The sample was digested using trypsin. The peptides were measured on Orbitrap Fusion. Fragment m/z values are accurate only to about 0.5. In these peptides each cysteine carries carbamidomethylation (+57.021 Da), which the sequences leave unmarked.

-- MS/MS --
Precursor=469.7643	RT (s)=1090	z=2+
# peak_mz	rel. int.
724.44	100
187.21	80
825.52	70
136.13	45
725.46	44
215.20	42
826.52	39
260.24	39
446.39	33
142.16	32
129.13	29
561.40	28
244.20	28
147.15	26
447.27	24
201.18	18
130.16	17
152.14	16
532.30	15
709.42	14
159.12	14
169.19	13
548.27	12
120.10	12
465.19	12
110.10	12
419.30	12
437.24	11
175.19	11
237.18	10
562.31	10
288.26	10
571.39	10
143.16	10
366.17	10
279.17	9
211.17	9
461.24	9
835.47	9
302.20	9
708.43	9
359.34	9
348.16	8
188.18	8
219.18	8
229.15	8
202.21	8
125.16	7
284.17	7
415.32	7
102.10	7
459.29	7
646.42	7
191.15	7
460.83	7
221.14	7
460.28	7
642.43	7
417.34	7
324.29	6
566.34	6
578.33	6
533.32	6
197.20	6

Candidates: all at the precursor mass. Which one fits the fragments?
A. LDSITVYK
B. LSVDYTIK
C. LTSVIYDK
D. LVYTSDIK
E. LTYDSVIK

Select E (LTYDSVIK).

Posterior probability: 99%
Peak assignments: y1-H2O (129.13), imm(Y) (136.13), y1 (147.15), a2 (187.21), b2-H2O (197.20), b2 (215.20), y2 (260.24), y3 (359.34), y4 (446.39), prec-H2O(2+) (460.83), y5 (561.40), y6 (724.44), y6 iso1 (725.46), y7 (825.52), y7 iso1 (826.52)